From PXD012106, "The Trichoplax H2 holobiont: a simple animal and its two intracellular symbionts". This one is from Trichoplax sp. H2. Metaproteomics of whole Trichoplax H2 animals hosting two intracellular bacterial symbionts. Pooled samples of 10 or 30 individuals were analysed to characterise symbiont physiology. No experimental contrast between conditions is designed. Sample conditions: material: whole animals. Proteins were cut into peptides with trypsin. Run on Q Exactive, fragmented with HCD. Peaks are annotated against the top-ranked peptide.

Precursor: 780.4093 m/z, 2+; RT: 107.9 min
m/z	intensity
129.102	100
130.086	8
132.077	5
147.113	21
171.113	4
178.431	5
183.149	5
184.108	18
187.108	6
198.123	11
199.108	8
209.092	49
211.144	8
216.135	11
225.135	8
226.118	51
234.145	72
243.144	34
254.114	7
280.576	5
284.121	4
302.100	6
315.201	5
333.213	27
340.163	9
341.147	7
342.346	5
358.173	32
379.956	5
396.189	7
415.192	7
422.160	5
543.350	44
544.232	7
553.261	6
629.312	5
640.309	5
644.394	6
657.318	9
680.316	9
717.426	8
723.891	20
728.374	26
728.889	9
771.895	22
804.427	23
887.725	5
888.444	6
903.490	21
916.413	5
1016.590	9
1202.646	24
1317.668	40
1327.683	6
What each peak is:
- 129.10: y1-H2O
- 130.09: y1-NH3
- 147.11: y1
- 171.11: TP-CO internal
- 183.15: PI-CO internal
- 187.11: VS internal
- 199.11: TP internal
- 211.14: PI internal
- 216.14: y2-H2O
- 225.14: b2-H2O
- 226.12: b2-NH3
- 234.15: y2
- 243.14: b2
- 302.10: DGE internal
- 315.20: y3-H2O
- 333.21: y3
- 340.16: b3-H2O
- 341.15: b3-NH3
- 358.17: b3
- 415.19: b4
- 543.35: y5
- 544.23: b5
- 644.39: y6
- 657.32: b6
- 771.90: precursor-NH3^2+
- 804.43: y7
- 903.49: y8
- 916.41: b8
- 1202.65: y11
- 1317.67: y12
Candidate: NKDGEIVC[Carbamidomethyl]TPIVSK
Conf.: confident
Formula: C66H114N18O23S | Precursor error: +1.0 ppm | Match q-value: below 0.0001 | Protein: protein-synthesizing GTPase (TRIADDRAFT_37737, B3RYA1) | Protein positions: 313-326